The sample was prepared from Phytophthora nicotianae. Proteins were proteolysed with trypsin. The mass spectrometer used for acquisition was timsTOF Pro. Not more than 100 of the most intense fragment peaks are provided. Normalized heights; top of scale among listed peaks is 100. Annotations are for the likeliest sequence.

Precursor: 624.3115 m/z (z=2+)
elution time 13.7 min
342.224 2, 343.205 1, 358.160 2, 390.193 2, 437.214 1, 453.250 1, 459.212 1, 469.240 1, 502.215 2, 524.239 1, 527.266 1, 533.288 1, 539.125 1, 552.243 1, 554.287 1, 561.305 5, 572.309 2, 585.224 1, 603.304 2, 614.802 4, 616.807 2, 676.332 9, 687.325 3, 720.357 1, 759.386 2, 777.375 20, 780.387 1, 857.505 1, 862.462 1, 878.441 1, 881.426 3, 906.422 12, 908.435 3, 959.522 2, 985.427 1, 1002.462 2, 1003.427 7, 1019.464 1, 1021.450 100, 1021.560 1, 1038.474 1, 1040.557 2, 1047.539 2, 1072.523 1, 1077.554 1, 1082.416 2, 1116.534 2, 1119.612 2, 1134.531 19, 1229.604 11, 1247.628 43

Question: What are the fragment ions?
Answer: [(459.212, "IDET internal"), (502.215, "y9-H2O++"), (554.287, "b5-H2O+"), (561.305, "y5+"), (676.332, "y6+"), (687.325, "b6+"), (777.375, "y7+"), (906.422, "y8+"), (1002.462, "b9+"), (1003.427, "y9-H2O+"), (1021.450, "y9+"), (1116.534, "y10-H2O+"), (1134.531, "y10+")]

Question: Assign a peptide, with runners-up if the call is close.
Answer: IIDETDSVEAR
Confidence in the match: 99%

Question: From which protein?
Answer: Metal transporter CNNM4 (AM587_10009322, A0A0W8CCB1), residues 922 to 932 (shared; other genes: 2).